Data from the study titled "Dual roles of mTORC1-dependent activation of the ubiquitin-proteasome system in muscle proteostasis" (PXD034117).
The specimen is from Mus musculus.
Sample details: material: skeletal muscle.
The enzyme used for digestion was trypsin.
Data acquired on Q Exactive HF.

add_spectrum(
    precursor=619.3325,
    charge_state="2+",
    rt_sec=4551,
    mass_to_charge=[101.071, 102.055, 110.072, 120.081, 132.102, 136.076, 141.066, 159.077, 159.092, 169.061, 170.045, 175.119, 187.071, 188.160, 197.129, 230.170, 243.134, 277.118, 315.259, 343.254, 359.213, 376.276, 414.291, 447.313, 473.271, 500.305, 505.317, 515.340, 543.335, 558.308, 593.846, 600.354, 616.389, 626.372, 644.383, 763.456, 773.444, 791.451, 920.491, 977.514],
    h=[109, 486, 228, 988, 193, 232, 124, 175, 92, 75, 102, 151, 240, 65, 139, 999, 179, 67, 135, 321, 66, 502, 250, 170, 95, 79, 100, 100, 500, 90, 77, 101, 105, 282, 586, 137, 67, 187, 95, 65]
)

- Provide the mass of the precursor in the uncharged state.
  A neutral mass of 1236.650 Da follows from (m/z − 1.00728) × 2.

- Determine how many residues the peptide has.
  9 residues long.

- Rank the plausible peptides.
  (tmt)-LAETFEGEL
Confidence: confident, 99%

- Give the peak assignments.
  {"E immonium": 102.055, "F immonium": 120.081, "y_1": 132.102, "internal EG-28": 159.077, "internal EG-18": 169.061, "internal EG": 187.071, "tag ion": 230.170, "y_2-18": 243.134, "internal FE": 277.118, "a_1": 315.259, "b_1": 343.254, "b_2": 414.291, "a_3": 515.340, "b_3": 543.335, "a_4": 616.389, "b_4-18": 626.372, "b_4": 644.383, "a_5": 763.456, "b_5-18": 773.444, "b_5": 791.451, "b_6": 920.491, "b_7": 977.514}

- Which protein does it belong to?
  Calcium channel flower homolog (Cacfd1, Q8BG21), residues 163 to 171.

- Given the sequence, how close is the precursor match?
  The error is +5.1 ppm, given a calculated m/z of 619.3293.